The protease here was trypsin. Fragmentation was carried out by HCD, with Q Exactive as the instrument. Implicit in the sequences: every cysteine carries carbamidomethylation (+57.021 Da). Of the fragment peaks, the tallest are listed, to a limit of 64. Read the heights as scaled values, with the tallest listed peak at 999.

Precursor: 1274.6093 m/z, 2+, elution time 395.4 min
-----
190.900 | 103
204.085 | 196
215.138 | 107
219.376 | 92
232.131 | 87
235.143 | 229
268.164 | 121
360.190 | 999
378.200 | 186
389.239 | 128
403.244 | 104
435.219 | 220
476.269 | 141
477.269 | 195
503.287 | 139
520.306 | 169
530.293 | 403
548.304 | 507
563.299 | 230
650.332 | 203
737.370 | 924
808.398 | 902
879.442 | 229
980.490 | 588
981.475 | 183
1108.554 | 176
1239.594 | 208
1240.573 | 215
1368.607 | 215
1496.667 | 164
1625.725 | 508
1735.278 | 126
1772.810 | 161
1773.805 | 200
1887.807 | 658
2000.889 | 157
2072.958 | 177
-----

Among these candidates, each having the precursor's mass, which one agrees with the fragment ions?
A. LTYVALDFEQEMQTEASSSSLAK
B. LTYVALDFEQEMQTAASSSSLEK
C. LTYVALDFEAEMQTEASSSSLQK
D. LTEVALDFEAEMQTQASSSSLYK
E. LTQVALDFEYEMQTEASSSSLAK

Answer: B
Matches (b and y ions) = 14 for A, 21 for B, 9 for C, 1 for D and 6 for E.

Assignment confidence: 99%
Ion assignments:
389.24 → y3+
476.27 → y4+
563.30 → y5+
650.33 → y6+
737.37 → y7+
808.40 → y8+
879.44 → y9+
980.49 → y10+
1108.55 → y11+
1239.59 → y12+
1368.61 → y13+
1496.67 → y14+
1625.73 → y15+
1772.81 → y16+
1887.81 → y17+
2000.89 → y18+
215.14 → b2+
378.20 → b3+
477.27 → b4+
548.30 → b5+
2072.96 → b19+
360.19 → b3-H2O+
530.29 → b5-H2O+
435.22 → int. TYVA
1773.81 → y16+ isotope